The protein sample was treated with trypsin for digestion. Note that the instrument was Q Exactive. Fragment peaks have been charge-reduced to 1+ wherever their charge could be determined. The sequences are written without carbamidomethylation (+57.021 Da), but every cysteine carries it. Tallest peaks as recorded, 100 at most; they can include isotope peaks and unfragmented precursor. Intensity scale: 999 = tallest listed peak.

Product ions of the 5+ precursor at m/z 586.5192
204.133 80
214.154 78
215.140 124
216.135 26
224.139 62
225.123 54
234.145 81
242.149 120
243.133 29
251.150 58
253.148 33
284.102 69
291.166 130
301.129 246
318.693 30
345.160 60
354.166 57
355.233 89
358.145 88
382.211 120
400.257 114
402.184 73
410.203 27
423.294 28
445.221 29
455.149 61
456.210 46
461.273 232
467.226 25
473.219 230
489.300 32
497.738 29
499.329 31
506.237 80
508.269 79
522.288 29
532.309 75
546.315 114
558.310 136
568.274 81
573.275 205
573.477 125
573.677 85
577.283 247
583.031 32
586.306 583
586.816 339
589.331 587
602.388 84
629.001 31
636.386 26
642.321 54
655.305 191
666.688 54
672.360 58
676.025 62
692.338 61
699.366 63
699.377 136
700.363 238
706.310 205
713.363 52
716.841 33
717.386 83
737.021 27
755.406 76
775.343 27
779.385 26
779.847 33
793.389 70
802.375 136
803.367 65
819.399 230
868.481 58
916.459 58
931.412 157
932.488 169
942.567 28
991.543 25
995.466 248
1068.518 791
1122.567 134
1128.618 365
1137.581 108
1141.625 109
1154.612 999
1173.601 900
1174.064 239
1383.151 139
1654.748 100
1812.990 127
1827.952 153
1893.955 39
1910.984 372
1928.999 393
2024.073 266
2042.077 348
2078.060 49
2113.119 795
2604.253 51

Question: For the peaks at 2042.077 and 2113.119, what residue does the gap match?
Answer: With a residue mass of 71.037, alanine (A) matches the gap of 71.042.

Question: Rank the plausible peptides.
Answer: YHGGESLIHKPTSLVHATLAVQGAGLGSK
Estimated confidence: high

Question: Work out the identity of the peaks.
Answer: 216.14 = y2-H2O+; 234.15 = y2+; 242.15 = internal-AGL; 291.17 = y3+; 301.13 = b2+; 461.27 = y5+; 497.74 = b9++; 532.31 = y6+; 589.33 = y7+; 699.38 = y8-H2O+; 700.36 = y8-NH3+; 717.39 = y8+; 1122.57 = b10+; 1827.95 = b17+; 1910.98 = b18-H2O+; 1929.00 = b18+; 2024.07 = b19-H2O+; 2042.08 = b19+; 2113.12 = b20+

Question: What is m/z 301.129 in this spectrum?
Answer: m/z 301.129 = b2+; the first 2 residues (YH), charge 1+.

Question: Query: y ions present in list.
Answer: y2, y3, y5, y6, y7 and y8.

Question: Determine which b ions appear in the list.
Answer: b2, b9, b10, b17, b18, b19 and b20.

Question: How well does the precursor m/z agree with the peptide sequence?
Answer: The calculated value is m/z 586.5196, and the resulting error is -0.7 ppm.